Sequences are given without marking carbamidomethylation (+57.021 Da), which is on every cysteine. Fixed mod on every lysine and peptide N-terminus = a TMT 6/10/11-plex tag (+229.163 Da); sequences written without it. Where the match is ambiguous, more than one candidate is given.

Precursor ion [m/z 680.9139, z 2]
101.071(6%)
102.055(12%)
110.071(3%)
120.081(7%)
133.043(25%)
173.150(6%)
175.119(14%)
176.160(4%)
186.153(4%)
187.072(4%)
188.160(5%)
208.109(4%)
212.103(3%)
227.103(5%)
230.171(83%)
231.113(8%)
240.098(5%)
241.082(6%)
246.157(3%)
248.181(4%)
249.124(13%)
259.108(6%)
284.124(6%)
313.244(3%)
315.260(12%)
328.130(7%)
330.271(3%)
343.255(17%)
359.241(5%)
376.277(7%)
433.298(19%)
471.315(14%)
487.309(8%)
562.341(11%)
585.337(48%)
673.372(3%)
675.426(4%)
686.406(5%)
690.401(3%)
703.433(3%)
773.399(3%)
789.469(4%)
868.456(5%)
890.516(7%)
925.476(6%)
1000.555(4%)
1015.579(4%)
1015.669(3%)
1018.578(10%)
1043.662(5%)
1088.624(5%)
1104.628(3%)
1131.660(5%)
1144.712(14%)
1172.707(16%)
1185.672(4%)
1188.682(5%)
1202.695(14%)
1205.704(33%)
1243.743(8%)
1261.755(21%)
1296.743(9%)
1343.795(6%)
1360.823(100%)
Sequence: LQTNKEAV
How sure: 99%
PTMs: only the fixed ones; Precursor error: +0.4 ppm; Share of listed intensity explained: 45%; Bonds covered: 7 of 7; Protein: GA-binding protein subunit beta-1 (GABPB1, Q06547); Residues: 388-395; Organism: Homo sapiens; Neutral mass: 1359.813 Da; Residues the ladder does not order: none
Fragment annotation:
- y4+, 675.43
- y5+, 789.47
- y6+, 890.52
- y7+, 1018.58
- b1+, 343.26
- b2+, 471.32
- b4+, 686.41
- b5+, 1043.66
- b6+, 1172.71
- b7+, 1243.74
- a1+, 315.26
- a5+, 1015.67
- a6+, 1144.71
- precursor+, 1360.82
- immonium Q, 101.07
- immonium E, 102.06
- intact tag, 230.17

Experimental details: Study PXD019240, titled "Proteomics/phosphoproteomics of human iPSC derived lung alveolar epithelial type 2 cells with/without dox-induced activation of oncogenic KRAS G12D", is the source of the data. The biological material was derived from Homo sapiens. The sample: strain: iPSC line with NKX2-1 GFP and SFTPC tdTomato reporters; material: iPSC-derived alveolar epithelial type 2 cells; genotype: doxycycline-inducible KRAS G12D in AAVS1; extract: whole proteome; tmt mix: doxycycline vs vehicle. Proteolysis was carried out with trypsin. Mass spectrometer: Q Exactive HF-X. Where isotope peaks gave a fragment's charge, it was converted to its singly charged m/z.